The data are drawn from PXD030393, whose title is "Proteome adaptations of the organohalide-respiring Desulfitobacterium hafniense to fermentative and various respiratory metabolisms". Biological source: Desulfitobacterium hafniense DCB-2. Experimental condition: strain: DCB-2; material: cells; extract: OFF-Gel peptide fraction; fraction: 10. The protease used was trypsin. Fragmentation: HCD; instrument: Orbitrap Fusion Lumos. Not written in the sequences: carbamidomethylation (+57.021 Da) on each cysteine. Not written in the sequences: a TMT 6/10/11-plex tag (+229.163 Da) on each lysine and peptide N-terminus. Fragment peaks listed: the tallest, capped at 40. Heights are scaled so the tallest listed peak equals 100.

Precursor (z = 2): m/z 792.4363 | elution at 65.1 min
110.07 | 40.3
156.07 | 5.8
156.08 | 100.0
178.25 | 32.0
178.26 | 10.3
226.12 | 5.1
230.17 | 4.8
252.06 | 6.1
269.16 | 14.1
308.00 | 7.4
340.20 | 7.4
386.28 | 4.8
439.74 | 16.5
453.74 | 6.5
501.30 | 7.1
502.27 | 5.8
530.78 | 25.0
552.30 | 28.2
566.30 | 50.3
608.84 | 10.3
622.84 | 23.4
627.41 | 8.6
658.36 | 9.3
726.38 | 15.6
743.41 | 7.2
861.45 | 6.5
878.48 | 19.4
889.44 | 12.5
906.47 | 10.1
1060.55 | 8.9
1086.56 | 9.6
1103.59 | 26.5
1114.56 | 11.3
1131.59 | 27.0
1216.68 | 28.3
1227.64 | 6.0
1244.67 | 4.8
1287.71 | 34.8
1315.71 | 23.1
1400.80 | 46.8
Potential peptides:
1. RDQNYPGAIAIH (99%)
Calculated mass: 1582.8419 Da; Explained intensity: 73%; Bonds covered: 10 of 11; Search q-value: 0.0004; From protein: Protease 1 (P15636); Position in protein: 342-353; Organism: Achromobacter lyticus
Labelled peaks:
ion	m/z
immonium H	110.07
y1	156.08
int PGA	226.12
tag ion	230.17
y2	269.16
y3	340.20
b1	386.28
b2	501.30
b6++	502.27
b7++	530.78
b8++	566.30
b9++	622.84
b10++	658.36
b4-NH3	726.38
b4	743.41
a5	878.48
b5-NH3	889.44
b5	906.47
b7	1060.55
a8	1103.59
b8-NH3	1114.56
b8	1131.59
a9	1216.68
b9-NH3	1227.64
b9	1244.67
a10	1287.71
b10	1315.71